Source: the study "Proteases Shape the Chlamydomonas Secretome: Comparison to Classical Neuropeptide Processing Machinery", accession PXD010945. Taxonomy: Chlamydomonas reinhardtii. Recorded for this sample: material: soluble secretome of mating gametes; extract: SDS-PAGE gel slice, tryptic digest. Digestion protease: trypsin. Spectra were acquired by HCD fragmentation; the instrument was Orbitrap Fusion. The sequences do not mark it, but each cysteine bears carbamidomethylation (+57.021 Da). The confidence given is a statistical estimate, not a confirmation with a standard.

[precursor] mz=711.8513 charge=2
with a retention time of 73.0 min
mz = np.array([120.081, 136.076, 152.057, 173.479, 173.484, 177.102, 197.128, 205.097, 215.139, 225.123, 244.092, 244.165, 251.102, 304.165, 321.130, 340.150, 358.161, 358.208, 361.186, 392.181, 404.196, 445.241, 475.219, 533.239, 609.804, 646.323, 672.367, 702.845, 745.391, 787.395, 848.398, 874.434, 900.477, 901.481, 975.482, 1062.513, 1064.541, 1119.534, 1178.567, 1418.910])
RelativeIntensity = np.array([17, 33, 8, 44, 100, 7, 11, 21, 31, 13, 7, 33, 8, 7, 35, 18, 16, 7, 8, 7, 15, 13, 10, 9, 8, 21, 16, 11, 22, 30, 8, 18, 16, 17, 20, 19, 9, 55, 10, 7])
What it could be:
* FGVGSTEVLECPK 0.99
Calculated monoisotopic mass: 1421.6861 Da; Precursor mass error: +1.4 ppm; Intensity explained: 38%; Neutral mass: 1421.688 Da; Stretches of unproven order: F1-G2, P12-K13
Peak annotations: 244.165 (y(2)), 404.196 (y(3)), 533.239 (y(4)), 646.323 (y(5)), 745.391 (y(6)), 874.434 (y(7)), 975.482 (y(8)), 1062.513 (y(9)), 1119.534 (y(10)), 609.804 (y(11)(2+)), 205.097 (b(2)), 304.165 (b(3)), 361.186 (b(4)), 177.102 (a(2)), 702.845 (parent-H2O(2+)), 120.081 (Imm-F)
Likely also present: ELDYLDGAVSNPK (2+, m/z 710.85): 358.161 (b(3)), 358.208 (y(3)), 445.241 (y(4)), 672.367 (y(7)), 787.395 (y(8)), 900.477 (y(9)), 1178.567 (y(11))